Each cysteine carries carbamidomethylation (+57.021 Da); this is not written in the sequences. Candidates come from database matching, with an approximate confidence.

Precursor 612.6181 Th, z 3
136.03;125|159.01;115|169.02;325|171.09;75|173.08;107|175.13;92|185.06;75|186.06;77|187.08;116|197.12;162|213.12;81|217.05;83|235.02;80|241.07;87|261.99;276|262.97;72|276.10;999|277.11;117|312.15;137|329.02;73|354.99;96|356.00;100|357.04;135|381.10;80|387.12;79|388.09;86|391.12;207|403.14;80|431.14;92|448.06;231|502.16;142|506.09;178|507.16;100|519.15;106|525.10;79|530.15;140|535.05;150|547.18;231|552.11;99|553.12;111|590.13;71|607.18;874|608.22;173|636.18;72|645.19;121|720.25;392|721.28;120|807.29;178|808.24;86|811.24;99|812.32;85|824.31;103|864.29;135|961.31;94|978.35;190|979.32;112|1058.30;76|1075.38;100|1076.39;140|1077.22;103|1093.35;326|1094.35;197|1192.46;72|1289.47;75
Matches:
  ADFNVPVDNGSITDDTR (very high)
Modifications: none | Theoretical neutral mass: 1834.8333 Da | Mass error: -0.5 ppm | Intensity explained: 66% | Bond coverage: 14 of 16 | Measured neutral mass: 1834.832 Da | Residues the ladder does not order: A1-D2, F3-N4
Fragment annotation:
mz,ion
159.01,a2
169.02,b2-H2O
175.13,y1
187.08,b2
276.10,y2
391.12,y3
431.14,b4-NH3
448.06,b4
506.09,y4
519.15,a5
530.15,b5-NH3
547.18,b5 or y10^2
590.13,y5-NH3
607.18,y5
608.22,y5 13C
636.18,y12-H2O^2
645.19,y12^2
720.25,y6
721.28,y6 13C
807.29,y7
808.24,y7 13C
864.29,y8
961.31,y9-NH3
978.35,y9
979.32,y9 13C
1075.38,y10-H2O
1076.39,y10-NH3
1077.22,y10-NH3 13C
1093.35,y10
1094.35,y10 13C
1192.46,y11
1289.47,y12

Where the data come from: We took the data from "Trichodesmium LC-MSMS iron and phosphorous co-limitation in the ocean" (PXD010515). Sample: Trichodesmium erythraeum IMS101. Recorded for this sample: strain: IMS101. Peptides were produced with trypsin as the protease. Measurements were performed with Orbitrap Fusion as the instrument. Expect fragment mass errors of up to 0.5 m/z.